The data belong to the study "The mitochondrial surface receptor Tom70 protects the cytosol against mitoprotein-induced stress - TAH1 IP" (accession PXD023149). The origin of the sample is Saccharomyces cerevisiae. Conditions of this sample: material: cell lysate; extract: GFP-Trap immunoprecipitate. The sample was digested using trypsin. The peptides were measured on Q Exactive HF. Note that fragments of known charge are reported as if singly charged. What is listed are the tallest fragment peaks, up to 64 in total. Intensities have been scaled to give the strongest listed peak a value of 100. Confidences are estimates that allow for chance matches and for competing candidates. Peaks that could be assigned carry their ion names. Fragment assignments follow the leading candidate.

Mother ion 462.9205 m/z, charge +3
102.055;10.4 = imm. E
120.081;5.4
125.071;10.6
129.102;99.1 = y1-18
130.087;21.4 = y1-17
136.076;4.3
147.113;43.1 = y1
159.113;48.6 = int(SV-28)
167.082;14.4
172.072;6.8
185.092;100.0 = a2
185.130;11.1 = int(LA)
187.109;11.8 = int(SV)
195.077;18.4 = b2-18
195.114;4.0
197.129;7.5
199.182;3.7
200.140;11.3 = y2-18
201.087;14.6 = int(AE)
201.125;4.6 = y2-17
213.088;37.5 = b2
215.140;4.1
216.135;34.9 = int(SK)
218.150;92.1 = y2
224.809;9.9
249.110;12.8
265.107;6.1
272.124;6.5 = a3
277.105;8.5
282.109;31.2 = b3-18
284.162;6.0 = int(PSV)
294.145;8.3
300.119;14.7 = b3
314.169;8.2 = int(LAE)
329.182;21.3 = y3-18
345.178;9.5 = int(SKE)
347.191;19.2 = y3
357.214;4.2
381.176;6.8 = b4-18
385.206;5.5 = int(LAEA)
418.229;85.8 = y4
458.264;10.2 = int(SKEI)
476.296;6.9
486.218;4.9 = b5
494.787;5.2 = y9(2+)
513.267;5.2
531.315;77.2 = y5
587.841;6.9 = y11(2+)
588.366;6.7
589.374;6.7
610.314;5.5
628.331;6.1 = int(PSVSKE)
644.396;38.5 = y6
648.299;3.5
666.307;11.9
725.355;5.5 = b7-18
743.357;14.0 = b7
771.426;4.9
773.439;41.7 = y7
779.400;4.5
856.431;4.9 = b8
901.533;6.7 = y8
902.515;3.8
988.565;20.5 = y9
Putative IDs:
- DPSVSKEILAEAK, probability 99%
Monoisotopic mass: 1385.7402 Da | Error: -0.4 ppm | Share of listed intensity explained: 86% | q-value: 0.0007 | Measured neutral mass: 1385.740 Da | Specificity: one end was not made by the enzyme | Order not fixed by the main ion series: D1-P2